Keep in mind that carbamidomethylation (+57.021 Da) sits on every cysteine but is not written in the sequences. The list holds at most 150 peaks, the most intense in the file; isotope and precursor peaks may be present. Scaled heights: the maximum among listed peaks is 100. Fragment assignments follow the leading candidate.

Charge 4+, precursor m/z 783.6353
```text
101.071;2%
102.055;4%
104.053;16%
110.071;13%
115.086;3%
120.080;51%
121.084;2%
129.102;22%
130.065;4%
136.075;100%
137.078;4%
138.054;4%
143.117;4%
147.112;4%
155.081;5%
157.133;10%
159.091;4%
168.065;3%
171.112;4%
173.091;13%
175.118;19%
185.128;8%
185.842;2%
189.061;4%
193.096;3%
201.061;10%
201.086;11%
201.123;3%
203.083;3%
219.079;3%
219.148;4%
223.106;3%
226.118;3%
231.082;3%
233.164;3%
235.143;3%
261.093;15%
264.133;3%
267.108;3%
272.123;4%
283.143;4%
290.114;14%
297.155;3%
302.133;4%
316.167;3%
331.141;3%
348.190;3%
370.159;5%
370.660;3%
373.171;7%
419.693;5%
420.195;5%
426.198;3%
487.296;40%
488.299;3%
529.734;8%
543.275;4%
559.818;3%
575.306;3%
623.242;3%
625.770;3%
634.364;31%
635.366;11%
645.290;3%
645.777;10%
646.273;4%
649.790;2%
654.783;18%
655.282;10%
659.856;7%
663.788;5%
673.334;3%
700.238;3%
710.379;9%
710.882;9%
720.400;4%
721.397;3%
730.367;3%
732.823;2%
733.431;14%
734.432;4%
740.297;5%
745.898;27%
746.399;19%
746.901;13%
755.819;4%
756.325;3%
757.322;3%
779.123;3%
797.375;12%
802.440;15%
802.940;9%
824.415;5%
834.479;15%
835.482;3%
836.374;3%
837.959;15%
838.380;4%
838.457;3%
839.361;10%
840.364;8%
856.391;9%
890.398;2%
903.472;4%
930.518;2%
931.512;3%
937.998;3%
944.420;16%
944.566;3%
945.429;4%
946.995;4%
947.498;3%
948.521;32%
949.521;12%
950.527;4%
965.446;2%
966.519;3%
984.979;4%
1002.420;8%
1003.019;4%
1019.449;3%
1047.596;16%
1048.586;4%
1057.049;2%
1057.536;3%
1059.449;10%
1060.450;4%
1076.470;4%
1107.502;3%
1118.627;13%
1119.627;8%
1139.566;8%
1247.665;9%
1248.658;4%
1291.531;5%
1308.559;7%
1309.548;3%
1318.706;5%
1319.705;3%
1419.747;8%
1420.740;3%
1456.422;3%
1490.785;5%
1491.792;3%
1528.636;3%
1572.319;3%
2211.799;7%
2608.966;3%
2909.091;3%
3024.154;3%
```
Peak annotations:
y1+ +R	175.118
y4+ +PSK	487.296
y5+ +F	634.364
y6+ +V	733.431
y7+ +T	834.479
y8+ +N	948.521
y9+ +V	1047.596
y10+ +A	1118.627
y10++	559.818
y11+ +E	1247.665
y12+ +A	1318.706
y12++	659.856
y13+ +T	1419.747
y13++	710.379
y14+ +A	1490.785
y14++	745.898
y15++ +I	802.440
y16++ +A	837.959
y17++ +M	903.472
y18++ +S	946.995
b7+	856.391
b8+ +Y	1019.449
b9+ +G	1076.470
b11++ +YS	663.788
b13+ +MA	1528.636
y8-H2O+	930.518
b6-NH3+	740.297
b6-H2O++	370.159
b7-H2O+	838.380
b7-NH3+	839.361
b7-H2O++	419.693
b8-NH3+	1002.420
b9-NH3+	1059.449
b9-H2O++	529.734
b11-H2O+	1308.559
b11-H2O++	654.783
b13-H2O++	755.819
a1+	101.071
a2+	264.133
precursor-H2O++++	779.123
int. AV-CO	143.117
int. AT-H2O	155.081
int. AI-CO	157.133
int. AV	171.112
int. AT	173.091
int. AI	185.128
int. AE	201.086
int. TV	201.123
int. MA	203.083
int. SM	219.079
int. AEA	272.123
int. SMA	290.114
int. TAE	302.133
int. MAI	316.167
int. TVF	348.190
int. ATAE	373.171
imm(E)	102.055
imm(M)	104.053
imm(H)	110.071
imm(F)	120.080
imm(Y)	136.075
imm(F) M+1	121.084
imm(Y) M+1	137.078
b6-H2O++ M+1	370.660
b7-H2O++ M+1	420.195
y4+ M+1	488.299
y5+ M+1	635.366
b11-H2O++ M+1	655.282
y13++ M+1	710.882
y6+ M+1	734.432
y14++ M+1	746.399
y14++ M+2	746.901
b13-H2O++ M+1	756.325
y15++ M+1	802.940
y7+ M+1	835.482
y16++ M+1	838.457
b7-NH3+ M+1	840.364
y18++ M+1	947.498
y8+ M+1	949.521
y8+ M+2	950.527
b9-NH3+ M+1	1060.450
y10+ M+1	1119.627
y11+ M+1	1248.658
y12+ M+1	1319.705
y13+ M+1	1420.740
y14+ M+1	1491.792
Suggested sequence: QYDVHNVYGYSMAIATAEAVNTVFPSKR
Posterior probability: 99%
Modified residues: none; Molecular formula: C140H211N37O43S; Monoisotopic mass: 3130.5182 Da; Error: -2.0 ppm; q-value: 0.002; Protein match: Maltase-glucoamylase (MGAM, A0A3Q2LDB5); Residues: 607-634; Organism: Equus caballus; Observed mass: 3130.512 Da; Residues whose order the peaks leave open: Q1-V7, P25-K27

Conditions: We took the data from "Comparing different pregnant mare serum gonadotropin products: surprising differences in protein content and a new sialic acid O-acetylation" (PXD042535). The biological material was derived from Equus caballus. 50 µg of each product digested by modified FASP (3K MWCO filter, DTT reduction, iodoacetamide alkylation) with trypsin or GluC for 16 h, C18 ZipTip desalting; LC-MS/MS on Q Exactive. Sample details: material: pregnant mare serum gonadotropin product; product: company B. The enzyme used for digestion was trypsin. The data come from Q Exactive.